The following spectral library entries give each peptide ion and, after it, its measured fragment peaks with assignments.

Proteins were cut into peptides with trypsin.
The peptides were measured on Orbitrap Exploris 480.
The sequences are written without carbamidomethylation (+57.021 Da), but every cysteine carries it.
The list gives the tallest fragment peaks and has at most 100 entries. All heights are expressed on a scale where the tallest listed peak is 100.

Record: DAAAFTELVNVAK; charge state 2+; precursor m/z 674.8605
115.087 3 AA-CO internal
120.081 23 imm. F
129.102 6 y1-H2O
130.086 3 y1-NH3
136.076 2
141.066 2
143.081 4 AA internal
147.113 7 y1
159.076 32 a2
185.165 3 LV-CO internal
186.124 2 VN-CO internal
187.071 84 b2
191.118 4 AF-CO internal
200.140 2 y2-H2O
213.087 13 TE-H2O internal
213.160 4 LV internal
214.118 7 VN internal
215.139 2 EL-CO internal
218.150 15 y2
219.113 3 AF internal
221.129 3 FT-CO internal
231.098 4 TE internal
233.096 2
233.165 4
240.098 2 b3-H2O
242.114 5
243.135 2 EL internal
249.124 5 FT internal
258.109 100 b3
261.091 2
261.160 5
263.105 3
267.117 11
270.182 2
285.157 2 NVA internal
289.119 3
290.150 2 AAF internal
295.111 18
311.137 2 b4-H2O
313.187 3 VNV internal
317.218 7 y3
320.161 2 AFT internal
327.203 4 LVN internal
329.146 37 b4
334.139 3
344.181 8 TEL internal
360.155 10 FTE-H2O internal
362.207 2
378.165 4 FTE internal
384.224 2 VNVA internal
405.173 3
412.182 2
414.234 4 y4-NH3
426.272 2 LVNV internal
431.195 5
431.261 33 y4
442.179 11
442.222 2
443.249 4 TELV internal
448.219 2 a5
449.204 2 AFTE internal
456.245 2 ELVN internal
461.219 2
476.215 2 b5
491.250 5 FTEL internal
530.330 25 y5
544.276 3
545.312 4
555.314 4
557.294 6
559.250 2 b6-H2O
562.288 3
572.308 2
590.316 6
603.293 2
639.336 2
643.413 28 y6
650.324 2
656.362 9
661.354 2
686.353 2
687.336 2
704.360 5
746.435 2
754.446 3 y7-H2O
772.455 38 y7
785.419 2
803.432 6
855.494 3 y8-H2O
856.474 3 y8-NH3
873.503 87 y8
875.499 3
883.489 2
945.508 4
1002.564 17 y9-H2O
1003.554 5 y9-NH3
1020.572 90 y9
1073.599 12 y10-H2O
1091.609 41 y10
1162.646 8 y11
Est. probability: 0.99

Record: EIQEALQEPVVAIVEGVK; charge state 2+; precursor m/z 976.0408
120.081 2
129.066 2
129.102 2 y1-H2O
136.076 2
147.113 2 y1
185.129 2 AL internal
197.128 7 PV internal
201.087 3 EA internal
213.087 1
215.139 9 a2
225.124 5 b2-H2O
230.113 2 QE-CO internal
240.098 3 QE-H2O internal
241.082 5
242.150 6 IQ internal
243.134 4 b2
258.109 24 QE internal
296.197 3 PVV internal
303.203 5 y3
311.135 3 QEA-H2O internal
312.119 6
313.188 1 ALQ internal
314.171 3 EAL internal
326.170 2 EPV internal
329.146 17 QEA internal
330.129 2
353.182 20 b3-H2O
367.234 7 PVVA internal
371.193 16 b3
397.208 5
399.187 3
424.220 2
425.202 6
432.245 8 y4
437.204 2
441.160 2
442.230 7 IQEA internal
443.215 3
454.230 1 QEPV internal
458.188 4
470.224 3
472.240 2 a4
478.266 3
480.318 8 PVVAI internal
482.225 19 b4-H2O
496.276 3
500.235 15 b4
526.250 3
531.314 16 y5
536.278 2
543.276 5 a5
553.260 19 b5-H2O
556.299 2
569.331 3
570.286 2
571.272 26 b5
579.387 4 PVVAIV internal
607.307 4
609.361 4
624.336 2
639.335 2
644.398 10 y6
656.362 2 a6
666.336 3
682.304 3
684.357 9 b6
699.331 2
700.318 2
708.428 7
715.435 16 y7
720.392 2
737.418 5
765.450 6
812.416 2 b7
813.409 2
814.502 10 y8
827.463 3
828.377 2
836.485 2
837.468 3
850.506 3
864.518 4
894.494 2
913.570 2 y9
923.449 3 b8-H2O
941.458 6 b8
993.550 2
1010.624 100 y10
1121.654 8 y11-H2O
1139.667 52 y11
1232.690 2
1249.719 3 y12-H2O
1250.702 25 y12-NH3
1267.725 52 y12
1345.774 3
1380.809 44 y13
1434.830 2 y14-NH3
1451.848 23 y14
1580.889 13 y15
1690.934 5 y16-H2O
Est. probability: 0.99